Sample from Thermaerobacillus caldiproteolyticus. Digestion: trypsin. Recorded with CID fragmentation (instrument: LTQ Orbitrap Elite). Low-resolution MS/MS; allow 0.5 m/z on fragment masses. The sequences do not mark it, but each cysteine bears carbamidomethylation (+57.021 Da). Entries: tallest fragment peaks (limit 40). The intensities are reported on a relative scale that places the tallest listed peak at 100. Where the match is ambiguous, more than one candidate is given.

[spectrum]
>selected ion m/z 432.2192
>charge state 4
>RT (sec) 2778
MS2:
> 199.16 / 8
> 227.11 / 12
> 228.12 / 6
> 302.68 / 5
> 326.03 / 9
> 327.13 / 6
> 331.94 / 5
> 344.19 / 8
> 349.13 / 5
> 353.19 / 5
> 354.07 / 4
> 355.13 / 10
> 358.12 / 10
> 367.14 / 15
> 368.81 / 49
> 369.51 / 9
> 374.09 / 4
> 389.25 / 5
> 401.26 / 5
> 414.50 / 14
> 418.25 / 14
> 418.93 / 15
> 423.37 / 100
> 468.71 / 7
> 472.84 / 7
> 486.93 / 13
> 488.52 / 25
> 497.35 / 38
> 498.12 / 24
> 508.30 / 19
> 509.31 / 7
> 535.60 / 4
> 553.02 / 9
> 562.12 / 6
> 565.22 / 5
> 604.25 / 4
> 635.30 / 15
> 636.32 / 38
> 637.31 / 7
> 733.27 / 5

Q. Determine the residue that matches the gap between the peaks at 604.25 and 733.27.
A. Delta = 129.02; match: glutamate (E) (residue mass 129.04).

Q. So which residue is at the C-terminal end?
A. R, arginine.

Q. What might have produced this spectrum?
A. SEHYSEGTVPLHTLR (99%)

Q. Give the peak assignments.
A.
199.16,b2-H2O
302.68,b5++
326.03,a3 or y9-H2O+++
367.14,b6++
368.81,y6++
389.25,y3
418.25,y7++
468.71,y8++
486.93,b9-H2O++
488.52,y9-H2O++
497.35,y9++
508.30,y4-H2O
553.02,y10-H2O++
604.25,b5
733.27,b6